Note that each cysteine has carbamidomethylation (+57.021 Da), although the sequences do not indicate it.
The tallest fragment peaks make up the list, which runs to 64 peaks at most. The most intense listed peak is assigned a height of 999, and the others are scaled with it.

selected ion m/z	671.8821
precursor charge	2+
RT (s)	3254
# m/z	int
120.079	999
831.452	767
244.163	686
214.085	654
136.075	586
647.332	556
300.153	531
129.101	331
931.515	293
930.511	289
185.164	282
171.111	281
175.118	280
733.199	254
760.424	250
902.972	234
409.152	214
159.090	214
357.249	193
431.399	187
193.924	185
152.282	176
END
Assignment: IGELVAIPMLMR [99%]
Mods: none
Molecular formula: C60H107N15O15S2
Calculated mass: 1341.7512 Da
Explained intensity: 35%
Bonds covered: 6 of 11
Measured neutral mass: 1341.750 Da
Residues whose order the peaks leave open: I1-G2, A6-I7, P8-M11
Ion assignments: y1 175.12 | y5 647.33 | y7 831.45 | y8 930.51 | b2 171.11 | b3 300.15 | y8 iso1 931.52

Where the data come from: The digest was prepared with trypsin. MS instrument: Orbitrap Exploris 480 | fragmentation: HCD.